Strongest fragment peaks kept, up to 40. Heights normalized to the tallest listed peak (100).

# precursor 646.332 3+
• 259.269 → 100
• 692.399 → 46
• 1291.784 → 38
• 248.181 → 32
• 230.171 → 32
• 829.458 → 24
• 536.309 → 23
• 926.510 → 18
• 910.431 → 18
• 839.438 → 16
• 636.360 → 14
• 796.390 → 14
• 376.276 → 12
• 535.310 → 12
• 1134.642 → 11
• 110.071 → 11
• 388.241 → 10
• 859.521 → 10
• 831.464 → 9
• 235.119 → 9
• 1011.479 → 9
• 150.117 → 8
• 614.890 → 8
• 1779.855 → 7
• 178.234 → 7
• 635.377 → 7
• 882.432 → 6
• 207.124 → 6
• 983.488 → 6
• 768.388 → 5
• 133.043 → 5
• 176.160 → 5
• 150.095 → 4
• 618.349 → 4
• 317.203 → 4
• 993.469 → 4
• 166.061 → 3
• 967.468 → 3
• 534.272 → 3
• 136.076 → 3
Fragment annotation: 376.276 (y1 +K(+229.16)), 536.309 (y2 +C(+57.02)), 635.377 (y3 +V), 692.399 (y4 +G), 829.458 (y5 +H), 926.510 (y6 +P), 317.203 (b1 +(+229.16)-S), 388.241 (b2 +A), 535.310 (b3 +F), 636.360 (b4 +T), 796.390 (b5 +C(+57.02)), 910.431 (b6 +N), 1011.479 (b7 +T), 618.349 (b4-18), 993.469 (b7-18), 768.388 (a5), 882.432 (a6), 983.488 (a7), 207.124 (PH-28 internal), 235.119 (PH internal), 110.071 (imm(H)), 133.043 (imm(C(cam))), 230.171 (whole tag)
Best candidate: (+229.16)-SAFTC(+57.02)NTPHGVC(+57.02)K(+229.16) 0.99
PTMs: a TMT 6/10/11-plex tag on the N-terminus, carbamidomethylation on C5, carbamidomethylation on C12 and a TMT 6/10/11-plex tag on K13; Bonds covered: 12 of 12; Protein match: DNA-directed RNA polymerase subunit beta' (rpoC, P37871); Location: 888-900; Taxon: Bacillus subtilis; Stretches of unproven order: none

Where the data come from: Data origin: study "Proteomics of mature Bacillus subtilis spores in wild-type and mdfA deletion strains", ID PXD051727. Derived from Bacillus subtilis PY79. Experimental condition: strain: PY79; material: mature spores; extract: high pH reversed-phase peptide fraction; fraction: 7. The sample was digested using trypsin. Instrument of acquisition: Orbitrap Fusion.